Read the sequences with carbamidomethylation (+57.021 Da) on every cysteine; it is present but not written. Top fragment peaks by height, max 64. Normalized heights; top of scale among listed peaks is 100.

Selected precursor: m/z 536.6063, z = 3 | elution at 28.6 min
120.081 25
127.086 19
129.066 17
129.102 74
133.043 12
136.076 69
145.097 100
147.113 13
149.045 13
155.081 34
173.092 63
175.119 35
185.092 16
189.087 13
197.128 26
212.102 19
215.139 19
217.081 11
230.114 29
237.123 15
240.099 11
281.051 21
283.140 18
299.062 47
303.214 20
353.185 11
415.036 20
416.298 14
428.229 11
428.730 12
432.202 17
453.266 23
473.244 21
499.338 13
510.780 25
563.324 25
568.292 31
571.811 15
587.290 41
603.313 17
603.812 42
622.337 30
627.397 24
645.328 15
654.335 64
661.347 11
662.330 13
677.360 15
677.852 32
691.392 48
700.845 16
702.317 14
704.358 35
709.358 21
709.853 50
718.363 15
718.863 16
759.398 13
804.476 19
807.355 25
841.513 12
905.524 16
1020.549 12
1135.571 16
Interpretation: ATQTADDTLQM[+15.9949]IRK
Chance of being right: 99%
Modified residues: oxidation on M11; Elemental formula: C65H114N20O25S; Mass error: -0.9 ppm; Bond coverage: 11 of 13; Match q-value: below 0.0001; Precursor neutral mass: 1606.797 Da; Order not fixed by the main ion series: A1-T2, Q10-M11
Interpreted peaks: 145.10 = a2, 129.10 = y1-H2O, 654.34 = y11++, 173.09 = b2, 709.85 = y12-NH3++, 691.39 = y5, 603.81 = y10++, 155.08 = b2-H2O, 568.29 = y9++, 622.34 = y11-CH4SO++, 230.11 = internal TQ, 197.13 = internal TL-H2O, 510.78 = y8++, 627.40 = y5-CH4SO, 453.27 = y7++, 709.36 = y12-H2O++, 303.21 = y2, 804.48 = y6, 212.10 = internal TQ-H2O, 215.14 = internal TL, 283.14 = b3-H2O, 1135.57 = y9, 718.86 = y12++ 13C, 905.52 = y7, 571.81 = y10-CH4SO++, 645.33 = y11-H2O++, 718.36 = y12++, 416.30 = y3, 499.34 = y4-CH4SO, 189.09 = internal DT-CO, 147.11 = y1, 1020.55 = y8, 217.08 = internal DT

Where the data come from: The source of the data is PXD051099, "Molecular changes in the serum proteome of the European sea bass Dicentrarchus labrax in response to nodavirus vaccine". Sample from Dicentrarchus labrax. Sample details: material: blood serum. For digestion, trypsin was used. Acquisition instrument: Orbitrap Exploris 480.